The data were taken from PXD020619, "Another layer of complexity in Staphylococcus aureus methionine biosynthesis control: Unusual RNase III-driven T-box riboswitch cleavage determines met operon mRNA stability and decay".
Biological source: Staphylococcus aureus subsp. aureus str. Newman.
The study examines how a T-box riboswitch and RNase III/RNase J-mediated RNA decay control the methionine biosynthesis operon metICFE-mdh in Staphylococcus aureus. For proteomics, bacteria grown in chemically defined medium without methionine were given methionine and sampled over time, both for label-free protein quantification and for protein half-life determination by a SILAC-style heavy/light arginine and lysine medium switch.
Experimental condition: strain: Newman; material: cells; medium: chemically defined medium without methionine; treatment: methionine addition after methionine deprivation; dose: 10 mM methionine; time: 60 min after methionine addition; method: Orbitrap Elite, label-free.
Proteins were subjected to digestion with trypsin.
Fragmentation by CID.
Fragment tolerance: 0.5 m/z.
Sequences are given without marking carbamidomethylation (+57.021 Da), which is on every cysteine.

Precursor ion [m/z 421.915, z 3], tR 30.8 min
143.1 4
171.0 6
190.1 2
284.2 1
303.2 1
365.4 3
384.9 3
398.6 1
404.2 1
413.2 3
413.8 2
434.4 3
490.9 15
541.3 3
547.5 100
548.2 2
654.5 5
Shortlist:
1. AVIIATGAEYKK - good
Chemical formula: C58H98N14O17 | Calculated mass: 1262.7234 Da | Matched intensity: 85% | Source protein: Thioredoxin reductase (trxB, P66010) | Protein positions: 106-117 | Measured neutral mass: 1262.723 Da
Peak labels:
  434.4 y8^2
  490.9 y9^2
  547.5 y10^2
  365.4 y10^3
  171.0 b2
  143.1 a2